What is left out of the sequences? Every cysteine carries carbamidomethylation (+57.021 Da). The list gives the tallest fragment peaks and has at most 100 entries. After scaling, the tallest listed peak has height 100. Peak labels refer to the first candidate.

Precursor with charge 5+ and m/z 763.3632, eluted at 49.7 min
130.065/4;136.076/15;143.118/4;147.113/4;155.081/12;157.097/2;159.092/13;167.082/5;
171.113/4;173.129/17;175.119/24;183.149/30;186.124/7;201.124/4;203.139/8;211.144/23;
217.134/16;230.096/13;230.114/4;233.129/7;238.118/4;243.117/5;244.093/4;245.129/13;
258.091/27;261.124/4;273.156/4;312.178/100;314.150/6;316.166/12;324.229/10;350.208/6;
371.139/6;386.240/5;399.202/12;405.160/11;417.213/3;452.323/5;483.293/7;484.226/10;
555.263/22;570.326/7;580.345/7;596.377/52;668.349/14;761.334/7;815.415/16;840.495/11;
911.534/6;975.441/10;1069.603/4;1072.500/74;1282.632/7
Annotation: 175.119 = y1 +R, 312.178 = y2 +H, 484.226 = y4 +GD, 555.263 = y5 +A, 668.349 = y6 +L, 815.415 = y7 +F, 975.441 = y8 +C, 1072.500 = y9 +P, 1282.632 = y11 +PI, 273.156 = b3 +SGK, 483.293 = b5 +PL, 596.377 = b6 +L, 840.495 = b8 +PF, 911.534 = b9 +A, 1069.603 = b11 +TG, 399.202 = y7-H2O 2+, 155.081 = internal GP, 183.149 = internal PL-CO, 186.124 = internal GK, 211.144 = internal PL, 217.134 = internal PF-CO, 230.096 = internal PC-CO, 230.114 = internal ATG, 244.093 = internal EN, 245.129 = internal PF, 258.091 = internal PC, 316.166 = internal PFA, 324.229 = internal PLL, 405.160 = internal PCF, 417.213 = internal PFAT, 452.323 = internal KPLL
First choice: SGKPLLPFATGPPTECM(ox)RDENESPIPCFLAGDHR, probability 0.90
Mods: oxidation on M17
Elemental formula: C164H254N46O53S3
Calculated mass: 3811.7757 Da
Intensity explained: 79%
Cleavages seen: 15 of 33
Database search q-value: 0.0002
Species: Equus caballus
Precursor neutral mass: 3811.780 Da
Residues whose order the peaks leave open: S1-K3, P4-L5, P7-F8, T10-G11, P12-S23, P24-I25, G31-D32

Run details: Taxon: Equus caballus. Sample details: material: synovial fluid; health: osteoarthritis; extract: ProteoMiner low-abundance protein enrichment, on-bead tryptic digest. The protease used was trypsin. The experiment used Q Exactive as its mass spectrometer.